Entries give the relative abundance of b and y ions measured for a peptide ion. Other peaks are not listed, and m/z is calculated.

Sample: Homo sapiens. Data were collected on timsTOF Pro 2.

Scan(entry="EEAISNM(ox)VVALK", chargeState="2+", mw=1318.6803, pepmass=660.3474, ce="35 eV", mz=[1190.64, 1173.58, 1061.60, 1060.50, 990.57, 989.46, 890.39, 877.48, 791.32, 790.45, 676.41, 530.25, 529.37, 443.21, 430.30, 331.23, 330.13, 260.20, 259.09], h=[32, 20, 161, 22, 136, 56, 9, 999, 60, 283, 104, 45, 72, 172, 147, 216, 364, 65, 163], assignment=["y11", "b11", "y10", "b10", "y9", "b9", "b8", "y8", "b7", "y7", "y6", "b5", "y5", "b4", "y4", "y3", "b3", "y2", "b2"])

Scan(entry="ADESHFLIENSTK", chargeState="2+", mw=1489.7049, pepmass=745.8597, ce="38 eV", mz=[1175.61, 1088.57, 1042.48, 951.51, 804.45, 800.36, 691.36, 687.27, 578.28, 540.20, 449.24, 403.15, 316.11], h=[199, 357, 378, 329, 999, 317, 418, 930, 605, 597, 435, 516, 625], assignment=["y10", "y9", "b9", "y8", "y7", "b7", "y6", "b6", "y5", "b5", "y4", "b4", "b3"])

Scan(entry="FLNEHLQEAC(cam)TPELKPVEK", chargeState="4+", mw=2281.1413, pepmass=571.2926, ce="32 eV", mz=[1271.67, 1082.53, 1040.60, 1011.50, 1011.49, 939.55, 882.45, 842.50, 713.46, 641.30, 600.37, 520.80, 472.28, 470.28, 276.16], h=[162, 431, 399, 320, 40, 604, 201, 446, 352, 564, 999, 528, 956, 658, 557], assignment=["y11", "b9", "y9", "y17++", "b8", "y8", "b7", "y7", "y6", "b5", "y5", "y9++", "y4", "y8++", "y2"])

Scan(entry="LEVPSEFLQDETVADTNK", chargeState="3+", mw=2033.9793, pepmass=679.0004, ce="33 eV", mz=[1233.60, 1158.57, 1120.51, 992.45, 915.48, 896.93, 877.43, 847.40, 802.40, 748.38, 655.33, 647.34, 560.76, 548.27, 526.29, 477.23, 362.20, 342.20, 243.13], h=[379, 248, 496, 409, 304, 428, 304, 338, 571, 999, 270, 312, 567, 980, 492, 530, 541, 992, 451], assignment=["y11", "b10", "y10", "y9", "b8", "y16++", "y8", "y15++", "b7", "y7", "b6", "y6", "y10++", "y5", "b5", "y4", "y3", "b3", "b2"])

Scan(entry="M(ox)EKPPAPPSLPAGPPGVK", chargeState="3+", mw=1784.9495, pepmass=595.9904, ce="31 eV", mz=[1064.54, 1019.59, 951.46, 922.54, 835.50, 767.38, 722.42, 670.32, 645.33, 625.37, 599.29, 581.30, 558.82, 554.33, 532.78, 510.30, 502.23, 497.31, 476.23, 432.72, 418.26, 405.18, 384.19, 361.71, 303.20, 277.09], h=[205, 178, 171, 192, 90, 173, 999, 573, 251, 265, 134, 307, 372, 405, 219, 476, 261, 244, 694, 297, 362, 199, 566, 378, 276, 282], assignment=["b10", "y11", "b9", "y10", "y9", "b7", "y8", "b6", "b13++", "y7", "b5", "b11++", "y12++", "y6", "b10++", "y11++", "b4", "y5", "b9++", "b8++", "y9++", "b3", "b7++", "y8++", "y3", "b2"])

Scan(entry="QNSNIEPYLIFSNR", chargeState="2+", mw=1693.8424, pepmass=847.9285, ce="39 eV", mz=[1452.75, 1251.67, 1138.59, 1009.55, 686.31, 636.35, 557.27, 523.26, 444.18, 330.14], h=[48, 344, 722, 712, 645, 545, 521, 999, 698, 282], assignment=["y12", "y10", "y9", "y8", "b6", "y5", "b5", "y4", "b4", "b3"])

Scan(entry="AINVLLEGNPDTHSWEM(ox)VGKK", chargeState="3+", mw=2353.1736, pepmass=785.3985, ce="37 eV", mz=[1117.55, 1085.53, 1028.51, 980.49, 978.98, 922.44, 865.89, 810.47, 801.37, 772.86, 715.84, 624.41, 609.80, 559.28, 511.32, 398.24, 299.17], h=[79, 224, 222, 274, 234, 435, 638, 222, 443, 363, 191, 210, 348, 439, 191, 999, 643], assignment=["y9", "y19++", "y18++", "y8", "y17++", "y16++", "y15++", "b8", "y14++", "y13++", "y12++", "b6", "y10++", "y9++", "b5", "b4", "b3"])

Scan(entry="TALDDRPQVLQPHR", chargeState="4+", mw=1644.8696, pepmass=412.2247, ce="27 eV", mz=[996.51, 974.55, 897.44, 769.38, 749.44, 737.40, 680.86, 672.33, 650.37, 623.34, 565.83, 537.29, 409.23, 312.18], h=[326, 359, 397, 404, 513, 999, 688, 685, 411, 685, 759, 550, 853, 835], assignment=["b9", "y8", "b8", "b7", "y6", "y12++", "y11++", "b6", "y5", "y10++", "y9++", "y4", "y3", "y2"])

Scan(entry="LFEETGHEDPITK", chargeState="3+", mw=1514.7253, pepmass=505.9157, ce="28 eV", mz=[1155.50, 1126.54, 997.49, 896.45, 839.43, 702.37, 701.83, 677.31, 628.29, 620.29, 573.32, 563.77, 519.24, 499.25, 458.30, 420.22, 248.16], h=[276, 132, 241, 154, 90, 229, 64, 293, 642, 163, 120, 293, 255, 326, 999, 364, 378], assignment=["b10", "y10", "y9", "y8", "y7", "y6", "y12++", "b6", "y11++", "b5", "y5", "y10++", "b4", "y9++", "y4", "y7++", "y2"])

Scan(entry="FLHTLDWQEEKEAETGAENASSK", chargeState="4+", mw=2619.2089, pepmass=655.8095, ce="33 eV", mz=[1299.60, 1193.53, 1170.56, 1064.49, 1057.99, 1041.52, 993.45, 957.95, 913.46, 878.91, 864.41, 814.39, 790.36, 778.87, 763.36, 727.38, 725.84, 706.34, 635.30, 612.35, 521.26, 506.26, 499.27, 457.23, 432.71, 398.22, 392.21, 364.19, 321.18, 253.63], h=[236, 132, 328, 177, 195, 238, 215, 418, 209, 254, 321, 332, 251, 384, 999, 422, 319, 624, 476, 74, 346, 759, 213, 510, 424, 287, 462, 339, 236, 431], assignment=["b10", "y12", "b9", "y11", "b18++", "b8", "y10", "b16++", "b7", "b14++", "y9", "b13++", "y15++", "b12++", "y8", "b6", "y14++", "y7", "y6", "b5", "b8++", "y5", "b4", "b7++", "y9++", "b3", "y4", "b6++", "y3", "y5++"])

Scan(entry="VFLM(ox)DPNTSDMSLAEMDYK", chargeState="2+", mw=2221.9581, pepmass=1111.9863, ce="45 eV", mz=[934.43, 756.32, 719.34, 685.29, 622.29], h=[529, 553, 722, 441, 999], assignment=["b8", "y6", "b6", "y5", "b5"])